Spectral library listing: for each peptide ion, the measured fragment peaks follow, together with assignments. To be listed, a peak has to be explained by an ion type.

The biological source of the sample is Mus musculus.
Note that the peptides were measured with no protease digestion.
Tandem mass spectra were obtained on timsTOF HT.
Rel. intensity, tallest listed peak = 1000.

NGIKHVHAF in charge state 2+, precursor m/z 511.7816
237.120 | 104 y2; 237.134 | 96 int HV; 285.155 | 144 b3; 356.174 | 81 y3-H2O; 374.185 | 1000 y3
385.209 | 366 b7-NH3++; 393.723 | 585 b7++; 396.226 | 88 b4-NH3; 420.727 | 390 b8-NH3++; 426.249 | 106 y7++
429.239 | 305 b8++; 454.757 | 259 y8++; 473.252 | 371 y4; 502.292 | 294 int KHVH; 503.269 | 628 precursor-NH3++
532.302 | 536 b5-H2O; 533.285 | 155 b5-NH3; 550.312 | 97 b5; 610.313 | 622 y5; 632.352 | 179 b6-NH3
649.380 | 578 b6; 738.406 | 881 y6; 786.441 | 112 b7
Chance of being right: 99%

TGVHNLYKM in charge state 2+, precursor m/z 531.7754
278.151 | 201 y2; 351.180 | 64 int VHN; 395.202 | 215 b4; 403.207 | 151 y6++; 441.216 | 80 y3
452.741 | 279 y7++; 457.249 | 350 b8++; 481.250 | 239 y8++; 492.222 | 104 b5-NH3; 509.248 | 363 b5
522.768 | 200 precursor-H2O++; 523.267 | 277 precursor-NH3++; 528.255 | 123 int HNLY; 594.336 | 251 a6; 604.317 | 140 b6-H2O
605.305 | 170 b6-NH3; 622.331 | 943 b6; 668.344 | 182 y5; 757.400 | 411 a7; 767.385 | 116 b7-H2O
768.375 | 71 b7-NH3; 785.398 | 1000 b7; 805.402 | 317 y6; 913.491 | 78 b8
Chance of being right: 99%

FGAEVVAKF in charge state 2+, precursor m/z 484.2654
205.094 | 160 b2; 365.218 | 231 y3; 476.248 | 160 a5; 504.244 | 142 b5; 563.356 | 1000 y5
692.404 | 168 y6; 745.419 | 231 y7-H2O; 820.448 | 262 y8
Chance of being right: 99%

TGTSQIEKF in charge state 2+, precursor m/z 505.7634
260.124 | 132 b3; 277.152 | 107 y2-NH3; 294.180 | 368 y2; 329.144 | 125 b4-H2O; 371.190 | 200 int QIE
405.213 | 514 y3-H2O; 423.224 | 1000 y3; 457.205 | 333 b5-H2O; 496.753 | 484 precursor-H2O++; 536.310 | 186 y4
570.284 | 228 b6-H2O; 646.364 | 121 y5-H2O; 647.341 | 316 y5-NH3; 664.367 | 182 y5; 699.327 | 219 b7-H2O
717.339 | 224 b7; 751.396 | 954 y6; 852.450 | 761 y7; 909.461 | 116 y8
Chance of being right: 99%

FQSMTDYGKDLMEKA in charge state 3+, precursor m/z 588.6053
218.147 | 74 y2; 258.143 | 55 int EK; 259.106 | 54 b2-NH3; 276.132 | 252 b2; 347.194 | 129 y3
363.169 | 94 b3; 527.760 | 170 y9++; 582.600 | 108 precursor-H2O+++; 635.807 | 81 y11++; 706.346 | 105 y6
735.828 | 118 y13-H2O++; 744.838 | 1000 y13++; 799.863 | 86 y14-H2O++; 800.356 | 181 y14-NH3++; 808.861 | 187 y14++
809.368 | 209 y14++ isotope
Chance of being right: 99%

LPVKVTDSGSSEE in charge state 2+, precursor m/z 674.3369
259.091 | 270 y2-H2O; 364.135 | 367 y3; 438.309 | 370 b4; 483.768 | 266 b10-H2O++; 492.771 | 242 b10++
527.286 | 254 b11-H2O++; 537.381 | 701 b5; 591.804 | 621 b12-H2O++; 595.227 | 225 y6; 600.811 | 758 b12++
608.784 | 201 y12-H2O++; 609.277 | 163 y12-NH3++; 617.794 | 1000 y12++; 638.421 | 241 b6; 665.334 | 559 precursor-H2O++
984.532 | 285 b10; 1054.553 | 197 b11-NH3
Chance of being right: 99%